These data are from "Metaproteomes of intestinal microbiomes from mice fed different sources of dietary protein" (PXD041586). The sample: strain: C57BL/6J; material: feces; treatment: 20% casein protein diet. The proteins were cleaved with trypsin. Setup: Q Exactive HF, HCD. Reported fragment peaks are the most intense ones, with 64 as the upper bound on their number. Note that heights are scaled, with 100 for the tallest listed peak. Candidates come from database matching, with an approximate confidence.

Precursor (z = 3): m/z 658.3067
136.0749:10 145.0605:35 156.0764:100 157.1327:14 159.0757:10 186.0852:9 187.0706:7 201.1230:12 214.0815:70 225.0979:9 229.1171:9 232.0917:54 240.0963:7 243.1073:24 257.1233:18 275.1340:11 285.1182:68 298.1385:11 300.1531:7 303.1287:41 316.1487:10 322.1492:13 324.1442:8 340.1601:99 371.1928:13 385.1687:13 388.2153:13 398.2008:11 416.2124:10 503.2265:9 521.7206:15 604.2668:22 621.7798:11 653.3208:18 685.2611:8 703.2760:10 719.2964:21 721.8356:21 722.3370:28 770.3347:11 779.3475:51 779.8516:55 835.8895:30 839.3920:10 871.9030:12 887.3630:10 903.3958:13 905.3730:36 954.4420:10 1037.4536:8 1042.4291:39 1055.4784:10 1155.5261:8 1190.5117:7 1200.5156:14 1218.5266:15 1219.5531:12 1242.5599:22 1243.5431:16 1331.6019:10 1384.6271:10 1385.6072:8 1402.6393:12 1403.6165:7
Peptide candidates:
1) SGSAIDSISLHWDTYPSH [0.99]
Monoisotopic mass: 1971.8963 Da
Precursor mass error: +1.0 ppm
Bonds covered: 15 of 17
From protein: Zymogen granule membrane protein 16 (Zg16, Q8K0C5)
Annotation: {"136.0749": "imm(Y)", "145.0605": "b2", "156.0764": "y1", "159.0757": "SA internal", "201.1230": "SI internal", "214.0815": "b3-H2O", "225.0979": "y2-H2O", "229.1171": "ID internal", "232.0917": "b3", "243.1073": "y2", "275.1340": "a4", "285.1182": "b4-H2O", "298.1385": "IDS-H2O internal", "300.1531": "AID internal", "303.1287": "b4", "316.1487": "IDS internal", "322.1492": "y3-H2O", "324.1442": "HW internal", "340.1601": "y3", "388.2153": "a5", "398.2008": "b5-H2O", "416.2124": "b5", "503.2265": "y4", "521.7206": "y8^2+", "604.2668": "y5", "621.7798": "y10^2+", "719.2964": "y6", "721.8356": "y12^2+", "722.3370": "y12^2+ 13C", "770.3347": "y13-H2O^2+", "779.3475": "y13^2+", "779.8516": "y13^2+ 13C", "835.8895": "y14^2+", "887.3630": "y7-H2O", "905.3730": "y7", "1042.4291": "y8", "1155.5261": "y9", "1242.5599": "y10"}